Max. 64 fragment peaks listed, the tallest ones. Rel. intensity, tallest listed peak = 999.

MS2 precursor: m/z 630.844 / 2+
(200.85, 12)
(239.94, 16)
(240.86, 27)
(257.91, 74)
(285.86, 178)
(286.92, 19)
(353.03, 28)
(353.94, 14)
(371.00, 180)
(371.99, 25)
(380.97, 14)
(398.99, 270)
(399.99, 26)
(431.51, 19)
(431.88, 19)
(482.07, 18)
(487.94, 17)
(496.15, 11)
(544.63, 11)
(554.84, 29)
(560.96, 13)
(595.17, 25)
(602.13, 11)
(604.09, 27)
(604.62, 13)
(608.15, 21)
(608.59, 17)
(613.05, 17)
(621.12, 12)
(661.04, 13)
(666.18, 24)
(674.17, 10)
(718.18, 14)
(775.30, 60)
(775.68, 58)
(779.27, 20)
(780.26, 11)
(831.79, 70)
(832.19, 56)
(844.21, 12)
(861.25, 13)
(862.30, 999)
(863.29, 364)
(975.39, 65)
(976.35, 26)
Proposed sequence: N(+0.98)GLIPAVIYGDK [confident]
Modified residues: deamidation on N1
Intensity explained: 76%
Backbone bonds with an ion: 4 of 11
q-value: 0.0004
Precursor neutral mass: 1259.673 Da
Residues the ladder does not order: N1-L3, P5-V7, Y9-K12
Explained peaks: 862.30 -> y8+; 863.29 -> y8+ 13C; 398.99 -> b4+; 371.00 -> a4+; 285.86 -> b3+; 257.91 -> a3+; 975.39 -> y9+; 976.35 -> y9+ 13C; 399.99 -> b4+ 13C; 595.17 -> y5+; 666.18 -> b7+; 482.07 -> y4+

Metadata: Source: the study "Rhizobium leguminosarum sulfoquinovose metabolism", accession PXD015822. Species sampled: Rhizobium cf. leguminosarum. Proteins were proteolysed with trypsin. The instrument was LTQ Orbitrap Elite, and the fragmentation method was CID. Fragment m/z values are accurate only to about 0.5.